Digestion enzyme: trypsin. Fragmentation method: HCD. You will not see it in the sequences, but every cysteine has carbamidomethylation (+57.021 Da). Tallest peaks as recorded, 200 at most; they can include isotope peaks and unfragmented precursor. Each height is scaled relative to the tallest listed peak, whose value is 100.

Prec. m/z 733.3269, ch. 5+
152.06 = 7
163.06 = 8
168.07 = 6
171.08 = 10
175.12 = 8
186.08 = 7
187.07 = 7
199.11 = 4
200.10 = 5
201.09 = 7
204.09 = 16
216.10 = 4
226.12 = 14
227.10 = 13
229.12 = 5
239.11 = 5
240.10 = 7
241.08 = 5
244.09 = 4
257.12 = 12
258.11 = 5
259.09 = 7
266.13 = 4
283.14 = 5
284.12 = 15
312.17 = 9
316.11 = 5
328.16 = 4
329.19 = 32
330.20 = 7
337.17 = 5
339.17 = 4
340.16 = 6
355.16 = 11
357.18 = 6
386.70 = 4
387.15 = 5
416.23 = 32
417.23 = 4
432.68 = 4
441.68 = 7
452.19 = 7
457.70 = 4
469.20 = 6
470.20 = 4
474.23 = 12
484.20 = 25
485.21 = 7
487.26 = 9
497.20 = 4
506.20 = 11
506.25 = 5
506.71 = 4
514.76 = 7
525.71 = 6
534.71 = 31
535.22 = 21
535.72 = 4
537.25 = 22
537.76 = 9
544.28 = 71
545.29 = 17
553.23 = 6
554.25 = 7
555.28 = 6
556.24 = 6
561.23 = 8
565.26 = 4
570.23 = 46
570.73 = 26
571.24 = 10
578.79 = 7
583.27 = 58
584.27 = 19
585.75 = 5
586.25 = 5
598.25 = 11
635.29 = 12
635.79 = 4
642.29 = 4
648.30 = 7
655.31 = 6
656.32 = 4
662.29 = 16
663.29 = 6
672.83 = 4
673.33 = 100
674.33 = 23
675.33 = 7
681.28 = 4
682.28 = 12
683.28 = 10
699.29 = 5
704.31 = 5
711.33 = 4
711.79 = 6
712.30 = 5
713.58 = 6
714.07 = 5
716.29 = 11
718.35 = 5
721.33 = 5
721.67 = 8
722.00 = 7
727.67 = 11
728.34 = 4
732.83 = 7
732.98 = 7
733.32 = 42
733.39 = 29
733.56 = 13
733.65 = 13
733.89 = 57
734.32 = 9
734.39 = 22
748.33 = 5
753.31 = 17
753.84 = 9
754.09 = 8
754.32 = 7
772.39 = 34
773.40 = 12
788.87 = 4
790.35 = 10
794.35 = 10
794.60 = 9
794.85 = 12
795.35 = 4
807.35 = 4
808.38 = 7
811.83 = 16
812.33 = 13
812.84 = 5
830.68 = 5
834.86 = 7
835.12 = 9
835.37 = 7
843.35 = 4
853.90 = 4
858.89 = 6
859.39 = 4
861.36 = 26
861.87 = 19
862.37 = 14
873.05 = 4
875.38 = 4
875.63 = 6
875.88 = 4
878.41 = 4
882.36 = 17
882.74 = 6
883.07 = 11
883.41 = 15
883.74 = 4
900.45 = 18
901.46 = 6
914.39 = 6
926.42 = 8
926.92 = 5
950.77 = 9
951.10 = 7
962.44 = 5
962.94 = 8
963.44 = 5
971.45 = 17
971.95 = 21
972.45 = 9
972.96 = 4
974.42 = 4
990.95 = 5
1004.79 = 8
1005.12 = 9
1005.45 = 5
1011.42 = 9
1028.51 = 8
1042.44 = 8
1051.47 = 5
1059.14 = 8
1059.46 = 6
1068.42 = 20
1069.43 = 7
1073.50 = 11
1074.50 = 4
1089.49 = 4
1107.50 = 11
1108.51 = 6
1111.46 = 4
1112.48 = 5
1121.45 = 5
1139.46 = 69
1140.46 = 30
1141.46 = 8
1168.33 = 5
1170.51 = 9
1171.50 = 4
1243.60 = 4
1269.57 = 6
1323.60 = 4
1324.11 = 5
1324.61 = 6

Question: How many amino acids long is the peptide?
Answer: Its length is 38 residues.

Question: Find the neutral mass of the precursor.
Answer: The expression (m/z − 1.00728) × 5 evaluates to 3661.598 Da.

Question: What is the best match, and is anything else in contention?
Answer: GAHGETEAEEGAPEGAEVPQGGEETSGAQQVEGASPGR
Chance of being right: 0.99

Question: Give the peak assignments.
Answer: 175.12 (y1), 187.07 (internal GE), 199.11 (internal PE-CO), 200.10 (y4-NH3 2+), 201.09 (internal EA), 216.10 (internal SGA), 226.12 (internal PQ), 227.10 (internal PE), 229.12 (internal EV), 240.10 (internal EGA-H2O), 241.08 (internal EE-H2O), 244.09 (internal GGE), 257.12 (internal QQ), 258.11 (internal EGA), 259.09 (internal EE), 266.13 (b3), 283.14 (internal PQG), 284.12 (internal PEG), 312.17 (y3-NH3), 316.11 (internal EEG), 328.16 (y7-H2O 2+), 329.19 (y3), 330.20 (y3 isotope), 337.17 (y7 2+), 339.17 (internal QVE-H2O), 340.16 (internal PQGG), 355.16 (internal EGAP), 357.18 (internal QVE), 386.70 (y8 2+), 387.15 (internal AEEG), 416.23 (y4), 417.23 (y4 isotope), 432.68 (b9-H2O 2+), 441.68 (b9 2+), 452.19 (b5), 469.20 (internal PQGGE), 484.20 (internal PEGAE), 485.21 (internal PEGAE isotope), 487.26 (y5), 497.20 (b10-H2O 2+), 506.20 (b10 2+), 506.25 (y10-NH3 2+), 506.71 (b10 2+ isotope), 514.76 (y10 2+), 525.71 (b11-H2O 2+), 534.71 (b11 2+), 535.22 (b11 2+ isotope), 535.72 (b11 2+ 2nd isotope), 544.28 (y6), 545.29 (y6 isotope), 553.23 (b6), 561.23 (b12-H2O 2+), 570.23 (b12 2+), 570.73 (b12 2+ isotope), 571.24 (b12 2+ 2nd isotope), 578.79 (y12 2+), 583.27 (internal PEGAEV), 584.27 (internal PEGAEV isotope), 598.25 (internal PQGGEE), 655.31 (y7-H2O), 656.32 (y7-H2O isotope), 672.83 (y14 2+), 673.33 (y7), 674.33 (y7 isotope), 675.33 (y7 2nd isotope), 682.28 (b7), 683.28 (b7 isotope), 711.79 (b15 2+), 712.30 (b15 2+ isotope), 728.34 (y15-H2O 2+), 753.31 (b8), 754.32 (b8 isotope), 772.39 (y8), 773.40 (y8 isotope), 811.83 (b17 2+), 812.33 (b17 2+ isotope), 858.89 (y18 2+), 859.39 (y18 2+ isotope), 861.36 (b18 2+), 861.87 (b18 2+ isotope), 862.37 (b18 2+ 2nd isotope), 882.36 (b9), 900.45 (y9), 901.46 (y9 isotope), 962.44 (y20-H2O 2+), 962.94 (y20-NH3 2+), 963.44 (y20-NH3 2+ isotope), 971.45 (y20 2+), 971.95 (y20 2+ isotope), 972.45 (y20 2+ 2nd isotope), 972.96 (y20 2+ 3rd isotope), 1028.51 (y10), 1068.42 (b11), 1069.43 (b11 isotope), 1111.46 (a12), 1121.45 (b12-H2O), 1139.46 (b12), 1140.46 (b12 isotope), 1141.46 (b12 2nd isotope), 1243.60 (y13)

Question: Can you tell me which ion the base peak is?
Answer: The peak at m/z 673.33 belongs to y7, i.e. the last 7 residues (EGASPGR), charge 1+.